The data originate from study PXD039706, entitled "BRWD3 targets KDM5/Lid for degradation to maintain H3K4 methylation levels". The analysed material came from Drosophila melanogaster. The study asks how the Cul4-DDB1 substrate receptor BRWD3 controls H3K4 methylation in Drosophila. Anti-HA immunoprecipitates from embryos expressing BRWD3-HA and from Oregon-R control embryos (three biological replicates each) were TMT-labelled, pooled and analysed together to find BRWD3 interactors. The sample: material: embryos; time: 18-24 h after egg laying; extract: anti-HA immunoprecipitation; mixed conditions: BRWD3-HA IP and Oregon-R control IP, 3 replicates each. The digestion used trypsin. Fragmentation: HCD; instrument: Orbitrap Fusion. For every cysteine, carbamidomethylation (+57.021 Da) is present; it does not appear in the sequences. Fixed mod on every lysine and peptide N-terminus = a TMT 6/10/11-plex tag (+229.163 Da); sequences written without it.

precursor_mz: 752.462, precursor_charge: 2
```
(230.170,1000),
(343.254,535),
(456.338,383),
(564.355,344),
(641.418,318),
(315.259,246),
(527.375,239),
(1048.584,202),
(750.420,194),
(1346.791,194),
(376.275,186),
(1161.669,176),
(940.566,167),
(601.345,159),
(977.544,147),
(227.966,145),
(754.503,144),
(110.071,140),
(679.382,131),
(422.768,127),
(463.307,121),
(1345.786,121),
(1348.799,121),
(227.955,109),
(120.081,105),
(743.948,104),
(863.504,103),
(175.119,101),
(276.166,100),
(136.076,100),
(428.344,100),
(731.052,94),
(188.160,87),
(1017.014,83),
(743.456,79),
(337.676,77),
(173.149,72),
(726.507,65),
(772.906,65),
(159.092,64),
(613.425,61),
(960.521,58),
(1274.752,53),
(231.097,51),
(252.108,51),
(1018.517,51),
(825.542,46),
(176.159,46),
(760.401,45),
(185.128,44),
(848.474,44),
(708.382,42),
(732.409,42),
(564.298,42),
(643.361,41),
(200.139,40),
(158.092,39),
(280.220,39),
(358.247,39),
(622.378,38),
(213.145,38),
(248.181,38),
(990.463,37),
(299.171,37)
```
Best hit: LLANIADTSK (99%)
PTMs: only the fixed ones; Formula: C61[13C]8H120N14[15N]2O20; Matched intensity: 65%; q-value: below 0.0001; Observed mass: 1502.909 Da
Interpreted peaks: LA internal = 185.128 | intact tag = 230.170 | LAN internal = 299.171 | a1 = 315.259 | b1 = 343.254 | y1 = 376.275 | a2 = 428.344 | b2 = 456.338 | y2 = 463.307 | b3 = 527.375 | y3 = 564.355 | a4 = 613.425 | b4 = 641.418 | y4 = 679.382 | a5 = 726.507 | y5-18 = 732.409 | p-18^2 = 743.456 | p-17^2 = 743.948 | y5 = 750.420 | b5 = 754.503 | b6 = 825.542 | y6 = 863.504 | b7 = 940.566 | y7-17 = 960.521 | y7 = 977.544 | y8 = 1048.584 | y9 = 1161.669